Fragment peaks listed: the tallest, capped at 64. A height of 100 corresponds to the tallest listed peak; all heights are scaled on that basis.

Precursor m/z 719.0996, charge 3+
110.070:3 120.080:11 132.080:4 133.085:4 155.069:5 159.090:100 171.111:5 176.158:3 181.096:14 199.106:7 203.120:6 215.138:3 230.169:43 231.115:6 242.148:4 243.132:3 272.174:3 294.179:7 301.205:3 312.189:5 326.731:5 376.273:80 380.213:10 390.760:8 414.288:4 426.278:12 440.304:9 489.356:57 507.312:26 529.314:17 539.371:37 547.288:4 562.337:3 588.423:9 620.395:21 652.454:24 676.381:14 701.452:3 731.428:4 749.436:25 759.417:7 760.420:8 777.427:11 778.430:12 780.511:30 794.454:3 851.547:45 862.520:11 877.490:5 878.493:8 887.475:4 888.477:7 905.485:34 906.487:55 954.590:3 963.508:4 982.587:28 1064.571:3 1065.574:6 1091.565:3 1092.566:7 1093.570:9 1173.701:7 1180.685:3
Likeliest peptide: (+229.16)-PLVIQAMPTLIELMK(+229.16)
Confidence: firm, 99%
Precursor mass error: -7.2 ppm
Cleavages seen: 12 of 14
Neutral mass: 2154.277 Da
Order not shown by the fragments: P1-L2, P8-T9
Labelled peaks:
376.273,y1
851.547,b6
230.169,intact tag
539.371,b3
780.511,b5
982.587,b7
507.312,y2
749.436,y4
652.454,b4
620.395,y3
862.520,y5
440.304,b2
294.179,internal-PTL-H2O
1173.701,y8
312.189,internal-PTL
731.428,y4-H2O
1180.685,b9
954.590,a7

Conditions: Digested with trypsin. MS/MS fragmentation: HCD.